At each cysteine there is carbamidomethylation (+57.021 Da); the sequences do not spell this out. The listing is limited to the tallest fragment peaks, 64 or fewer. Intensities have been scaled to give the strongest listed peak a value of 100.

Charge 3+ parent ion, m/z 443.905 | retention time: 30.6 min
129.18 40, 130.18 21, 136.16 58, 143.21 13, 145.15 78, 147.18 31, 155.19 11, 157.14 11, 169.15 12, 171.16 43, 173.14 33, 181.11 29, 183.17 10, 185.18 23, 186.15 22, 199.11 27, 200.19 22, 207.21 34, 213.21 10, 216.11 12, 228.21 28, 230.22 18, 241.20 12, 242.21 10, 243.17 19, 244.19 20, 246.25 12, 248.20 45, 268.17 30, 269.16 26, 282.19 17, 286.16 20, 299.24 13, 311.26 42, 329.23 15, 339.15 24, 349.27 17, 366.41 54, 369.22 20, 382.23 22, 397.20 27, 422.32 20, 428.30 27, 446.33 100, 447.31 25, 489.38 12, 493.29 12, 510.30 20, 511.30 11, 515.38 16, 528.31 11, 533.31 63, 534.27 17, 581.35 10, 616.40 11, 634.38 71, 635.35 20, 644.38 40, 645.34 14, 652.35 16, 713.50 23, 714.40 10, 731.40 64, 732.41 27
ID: TAQGGIAPTSPTTK - 0.99
Mods: none; Chemical formula: C56H96N16O21; Monoisotopic mass: 1328.6936 Da; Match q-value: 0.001; Observed mass: 1328.693 Da
Peak identities:
446.33 → y4
145.15 → a2
634.38 → y6
731.40 → y7
533.31 → y5
366.41 → y7++
248.20 → y2
129.18 → y1-H2O
173.14 → b2
147.18 → y1
397.20 → b5-H2O
428.30 → y4-H2O
732.41 → y7 13C
447.31 → y4 13C
510.30 → b6-H2O
635.35 → y6 13C
230.22 → y2-H2O
534.27 → y5 13C
349.27 → y3
515.38 → y11++ or y5-H2O
528.31 → b6
616.40 → y6-H2O
581.35 → b7-H2O

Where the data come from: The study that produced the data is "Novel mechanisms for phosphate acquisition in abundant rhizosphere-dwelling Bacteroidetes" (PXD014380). The sample is from Flavobacterium sp. 316. Conditions of this sample: strain: DSM2064 (UW101); treatment: phosphate deplete; dose: 50 µM KH2PO4; medium: Minimal A medium with glucose. Cleavage enzyme: trypsin. Which instrument? Orbitrap Fusion ETD. MS2 resolution: low (0.5 m/z tolerance).